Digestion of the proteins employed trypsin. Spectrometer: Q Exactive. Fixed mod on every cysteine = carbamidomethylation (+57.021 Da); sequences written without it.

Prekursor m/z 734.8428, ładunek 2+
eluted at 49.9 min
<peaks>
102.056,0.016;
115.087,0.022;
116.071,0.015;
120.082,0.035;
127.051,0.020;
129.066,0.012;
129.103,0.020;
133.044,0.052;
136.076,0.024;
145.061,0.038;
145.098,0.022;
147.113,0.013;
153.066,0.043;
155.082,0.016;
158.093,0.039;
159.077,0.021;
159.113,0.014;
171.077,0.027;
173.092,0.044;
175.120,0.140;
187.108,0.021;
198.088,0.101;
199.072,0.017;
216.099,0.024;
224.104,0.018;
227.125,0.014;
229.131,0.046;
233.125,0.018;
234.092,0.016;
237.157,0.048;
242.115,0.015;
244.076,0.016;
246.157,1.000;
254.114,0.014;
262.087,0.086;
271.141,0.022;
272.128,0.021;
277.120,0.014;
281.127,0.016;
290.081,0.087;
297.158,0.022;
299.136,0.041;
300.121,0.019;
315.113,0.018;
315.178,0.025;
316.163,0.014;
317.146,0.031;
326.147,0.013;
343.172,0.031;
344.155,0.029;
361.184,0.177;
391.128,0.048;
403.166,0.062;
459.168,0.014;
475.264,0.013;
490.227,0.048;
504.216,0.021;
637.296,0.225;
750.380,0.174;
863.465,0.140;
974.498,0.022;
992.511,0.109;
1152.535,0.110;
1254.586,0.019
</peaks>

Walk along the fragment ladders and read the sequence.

Precursor record: m/z 734.8428 | charge 2+ | neutral mass 1467.671 Da.

For the y series, read from the C-terminus and start from water plus a proton (19.018):
y1 175.120: +156.102 = R
y2 246.157: +71.037 = A
y3 361.184: +115.027 = a gap consistent with D
y4 490.227: +129.043 = E
y5 637.296: +147.069 = F
y6 750.380: +113.084 = L/I
y7 863.465: +113.085 = L/I
y8 992.511: +129.046 = E
y9 1152.535: +160.024 = C(+57.02)
What is left from the last y ion to MH+: 316.14 = possibly C(+57.02) + R

Beginning at a proton (1.007), read the b ions from the N-terminus:
b2 145.061: +144.054 = possibly G + S
b3 216.099: +71.038 = A
b4 317.146: +101.047 = T

Together the steps give <gap 144.054>ATCELLFE<gap 115.027>AR, with each open stretch written as its mass. Each L may be isoleucine.

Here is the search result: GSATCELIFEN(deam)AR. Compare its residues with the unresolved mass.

Gap 144.054 -> GS (144.053)
Gap 115.027 -> N(deam) (115.027)
Calculated mass 1467.666 Da; observed 1467.671 Da.

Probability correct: 99%
Ions assigned: 246.157 (y2), 637.296 (y5), 361.184 (y3), 750.380 (y6), 175.120 (y1), 863.465 (y7), 1152.535 (y9), 992.511 (y8), 198.088 (b3-H2O), 290.081 (int CE), 262.087 (int TC), 403.166 (int CEL), 133.044 (immonium C(cam)), 490.227 (y4), 391.128 (int TCE), 229.131 (y2-NH3), 173.092 (int AT), 299.136 (b4-H2O), 158.093 (y1-NH3), 145.061 (b2), 120.082 (immonium F), 317.146 (b4), 343.172 (y3-H2O), 344.155 (y3-NH3), 216.099 (b3), 974.498 (y8-H2O), 145.098 (int AT-CO), 159.077 (int SA), 504.216 (int TCEL), 127.051 (b2-H2O), 234.092 (int TC-CO), 102.056 (immonium E), 155.082 (int AT-H2O), 244.076 (int TC-H2O), 459.168 (b5-H2O), 277.120 (int FE)